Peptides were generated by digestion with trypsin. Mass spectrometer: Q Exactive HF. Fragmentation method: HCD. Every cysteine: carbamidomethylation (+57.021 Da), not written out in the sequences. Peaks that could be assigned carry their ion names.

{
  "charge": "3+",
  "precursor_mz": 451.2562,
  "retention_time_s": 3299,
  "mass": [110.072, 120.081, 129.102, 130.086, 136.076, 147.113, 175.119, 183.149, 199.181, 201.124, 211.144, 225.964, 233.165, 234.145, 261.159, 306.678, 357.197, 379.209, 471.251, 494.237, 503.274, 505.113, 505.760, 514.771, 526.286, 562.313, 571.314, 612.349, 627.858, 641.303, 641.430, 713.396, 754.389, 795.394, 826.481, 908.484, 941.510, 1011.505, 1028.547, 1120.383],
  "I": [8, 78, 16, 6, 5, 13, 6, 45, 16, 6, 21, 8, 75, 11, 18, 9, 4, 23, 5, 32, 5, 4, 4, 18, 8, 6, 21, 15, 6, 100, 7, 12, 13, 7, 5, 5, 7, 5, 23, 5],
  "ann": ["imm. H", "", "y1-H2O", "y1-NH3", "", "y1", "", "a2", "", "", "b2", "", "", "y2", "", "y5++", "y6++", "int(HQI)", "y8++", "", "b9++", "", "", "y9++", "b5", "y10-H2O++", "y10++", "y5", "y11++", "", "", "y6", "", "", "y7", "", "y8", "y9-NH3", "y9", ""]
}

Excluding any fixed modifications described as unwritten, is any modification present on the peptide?
No reportable modification.

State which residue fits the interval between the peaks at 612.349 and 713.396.
A difference of 101.047 is observed; it matches threonine (T), residue mass 101.048.

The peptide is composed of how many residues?
Length: 12 residues.

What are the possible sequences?
1. PLLSDLTHQISK [99%]

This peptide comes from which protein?
Pyruvate dehydrogenase E1 component subunit alpha (F2P81_008801, A0A6A4SXK4), residues 600 to 611; it is shared, with other genes numbering 2.

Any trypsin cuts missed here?
No site was missed.